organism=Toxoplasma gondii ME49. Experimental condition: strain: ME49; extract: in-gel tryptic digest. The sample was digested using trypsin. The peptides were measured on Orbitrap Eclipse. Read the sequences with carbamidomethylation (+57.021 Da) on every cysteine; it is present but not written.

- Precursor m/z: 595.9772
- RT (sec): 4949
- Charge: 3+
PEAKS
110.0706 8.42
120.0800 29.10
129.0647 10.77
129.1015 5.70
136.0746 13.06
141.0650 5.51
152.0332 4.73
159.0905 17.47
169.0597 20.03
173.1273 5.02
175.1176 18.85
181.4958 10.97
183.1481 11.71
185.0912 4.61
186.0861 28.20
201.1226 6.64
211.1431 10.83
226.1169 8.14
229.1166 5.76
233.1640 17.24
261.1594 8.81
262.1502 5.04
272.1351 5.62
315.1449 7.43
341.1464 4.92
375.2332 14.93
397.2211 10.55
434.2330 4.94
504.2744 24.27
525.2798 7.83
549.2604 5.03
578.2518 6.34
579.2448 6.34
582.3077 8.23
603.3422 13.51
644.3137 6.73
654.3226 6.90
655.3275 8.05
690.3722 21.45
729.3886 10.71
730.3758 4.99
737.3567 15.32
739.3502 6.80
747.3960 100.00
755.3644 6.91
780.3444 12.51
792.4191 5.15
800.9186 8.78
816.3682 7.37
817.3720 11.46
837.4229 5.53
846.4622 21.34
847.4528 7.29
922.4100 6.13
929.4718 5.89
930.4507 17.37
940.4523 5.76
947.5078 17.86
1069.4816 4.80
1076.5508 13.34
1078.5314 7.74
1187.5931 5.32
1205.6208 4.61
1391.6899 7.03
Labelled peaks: 175.1176 [y(1) +R], 262.1502 [y(2) +S], 375.2332 [y(3) +L], 504.2744 [y(4) +E], 603.3422 [y(5) +V], 690.3722 [y(6) +S], 747.3960 [y(7) +G], 846.4622 [y(8) +V], 947.5078 [y(9) +T], 1076.5508 [y(10) +E], 800.9186 [y(14)^2+], 186.0861 [b(2) +GQ], 940.4523 [b(8)], 729.3886 [y(7)-H2O], 730.3758 [y(7)-NH3], 1187.5931 [y(11)-NH3], 169.0597 [b(2)-NH3], 1078.5314 [b(10)-H2O], 173.1273 [int TV-CO], 183.1481 [int PL-CO], 201.1226 [int TV], 211.1431 [int PL], 226.1169 [int QP], 229.1166 [int VE], 315.1449 [int WQ], 397.2211 [int PLW], 525.2798 [int QPLW], 654.3226 [int PLWQE], 755.3644 [int PLWQET], 159.0905 [Imm-W]
Sequence: GQPLWQETVGSVELSR [99%]
Calculated monoisotopic mass: 1784.9057 Da; Precursor error: +2.3 ppm; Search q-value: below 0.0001; From protein: Lectin family protein (TGME49_258950, S8F149); Position in protein: 157-172; Residues whose order the peaks leave open: G1-Q2, P3-Q6